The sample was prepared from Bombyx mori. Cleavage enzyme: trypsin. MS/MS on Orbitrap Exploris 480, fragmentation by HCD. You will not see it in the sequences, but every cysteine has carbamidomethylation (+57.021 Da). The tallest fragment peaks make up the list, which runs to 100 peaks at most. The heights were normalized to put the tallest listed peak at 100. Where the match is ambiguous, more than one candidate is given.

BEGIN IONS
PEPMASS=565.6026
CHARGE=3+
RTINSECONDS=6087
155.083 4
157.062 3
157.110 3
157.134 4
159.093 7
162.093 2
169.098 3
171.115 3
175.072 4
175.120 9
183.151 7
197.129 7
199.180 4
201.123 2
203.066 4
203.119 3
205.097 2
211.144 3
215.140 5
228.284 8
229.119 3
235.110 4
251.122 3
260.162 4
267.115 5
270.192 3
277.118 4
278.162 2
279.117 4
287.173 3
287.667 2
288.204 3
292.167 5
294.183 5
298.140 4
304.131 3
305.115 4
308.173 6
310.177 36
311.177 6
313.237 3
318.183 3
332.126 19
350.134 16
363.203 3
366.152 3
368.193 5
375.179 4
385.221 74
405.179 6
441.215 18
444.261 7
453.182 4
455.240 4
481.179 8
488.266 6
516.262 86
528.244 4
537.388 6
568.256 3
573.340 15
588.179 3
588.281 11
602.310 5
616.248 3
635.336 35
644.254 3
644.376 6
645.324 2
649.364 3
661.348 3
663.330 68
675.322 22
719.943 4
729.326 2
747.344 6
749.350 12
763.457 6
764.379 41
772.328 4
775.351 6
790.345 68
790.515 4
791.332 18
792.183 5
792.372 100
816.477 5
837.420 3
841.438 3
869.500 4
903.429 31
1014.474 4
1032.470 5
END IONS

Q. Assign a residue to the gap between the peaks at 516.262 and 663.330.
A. The match is phenylalanine (F): gap 147.068, residue mass 147.068.

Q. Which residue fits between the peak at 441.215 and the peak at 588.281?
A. A difference of 147.066 is observed; it matches phenylalanine (F), residue mass 147.068.

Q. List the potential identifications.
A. RLDMFELDSFMYK
Posterior probability: 99%

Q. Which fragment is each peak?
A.
310.177	y2+
441.215	y3+
588.281	y4+
675.322	y5+
790.345	y6+
903.429	y7+
1032.470	y8+
270.192	b2+
385.221	b3+
516.262	b4+
663.330	b5+
792.372	b6+
292.167	y2-H2O+
772.328	y6-H2O+
1014.474	y8-H2O+
368.193	b3-NH3+
645.324	b5-H2O+
775.351	b6-NH3+
488.266	a4+
635.336	a5+
764.379	a6+
175.072	internal DS-CO
201.123	internal LD-CO
203.066	internal DS
229.119	internal LD
235.110	internal SF
251.122	internal MF-CO
277.118	internal FE
279.117	internal MF
332.126	internal DSF-H2O
350.134	internal DSF
366.152	internal SFM
481.179	internal DSFM

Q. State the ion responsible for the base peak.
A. The m/z 792.372 peak is b6+, meaning the first 6 residues (RLDMFE), charge 1+.

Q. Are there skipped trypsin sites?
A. Count: 1. Location: after R1.

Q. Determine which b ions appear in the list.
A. b2, b3, b4, b5 and b6.